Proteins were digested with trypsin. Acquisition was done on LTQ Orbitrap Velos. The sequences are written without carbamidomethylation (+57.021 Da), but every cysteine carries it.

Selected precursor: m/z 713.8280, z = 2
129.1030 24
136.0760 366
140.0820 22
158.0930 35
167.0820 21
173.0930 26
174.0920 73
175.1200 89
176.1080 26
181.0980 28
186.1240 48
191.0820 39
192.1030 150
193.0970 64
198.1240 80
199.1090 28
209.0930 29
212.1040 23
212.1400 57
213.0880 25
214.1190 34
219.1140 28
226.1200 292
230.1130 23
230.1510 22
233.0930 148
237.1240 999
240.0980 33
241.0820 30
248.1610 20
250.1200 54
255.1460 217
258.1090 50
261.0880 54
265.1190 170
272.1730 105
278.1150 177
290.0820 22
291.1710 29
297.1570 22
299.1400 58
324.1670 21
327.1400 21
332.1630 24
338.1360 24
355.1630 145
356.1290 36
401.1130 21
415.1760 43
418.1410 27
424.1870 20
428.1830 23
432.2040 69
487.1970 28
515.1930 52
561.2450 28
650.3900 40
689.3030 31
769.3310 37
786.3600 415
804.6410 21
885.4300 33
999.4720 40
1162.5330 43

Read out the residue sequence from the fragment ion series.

Precursor (2+) at m/z 713.8280: neutral mass 1425.641 Da.

y series, reading in from the C-terminus, initial value water plus a proton (19.018):
y1 175.1200: +156.1022 = R
y2 272.1730: +97.0530 = P
y3 432.2040: +160.0310 = C(+57.02)
y4 561.2450: +129.0410 = E
y5 689.3030: +128.0580 = Q
y6 786.3600: +97.0570 = P
y7 885.4300: +99.0700 = V
y8 999.4720: +114.0420 = N
y9 1162.5330: +163.0610 = Y
Delta mass, final y ion to intact peptide (MH+): 264.12 = perhaps T + Y (order unknown)

b-ion series, N-terminus onward, starting at 1.007 (a proton):
b2 265.1190: +264.1117 = perhaps T + Y (order unknown)
b3 428.1830: +163.0640 = Y

The steps fix <gap 264.1117>YNVPQECPR, where a mass stands for residues that they leave open.

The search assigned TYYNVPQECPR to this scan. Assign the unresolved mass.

Gap 264.1117 -> TY (264.111)
Calculated mass 1425.635 Da; observed 1425.641 Da.

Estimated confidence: very strong, 99%
Fragment annotation: 136.0760 -> imm. Y; 158.0930 -> y1-NH3; 175.1200 -> y1; 186.1240 -> internal NV-CO; 198.1240 -> internal PQ-CO; 214.1190 -> internal NV; 226.1200 -> internal PQ; 230.1130 -> internal QE-CO; 237.1240 -> a2; 240.0980 -> internal QE-H2O; 250.1200 -> internal YN-CO; 255.1460 -> y2-NH3; 258.1090 -> internal QE; 265.1190 -> b2; 272.1730 -> y2; 278.1150 -> internal YN; 290.0820 -> internal EC; 355.1630 -> internal PQE; 415.1760 -> y3-NH3; 418.1410 -> internal QEC; 428.1830 -> b3; 432.2040 -> y3; 515.1930 -> internal PQEC; 561.2450 -> y4; 689.3030 -> y5; 769.3310 -> y6-NH3; 786.3600 -> y6; 885.4300 -> y7; 999.4720 -> y8; 1162.5330 -> y9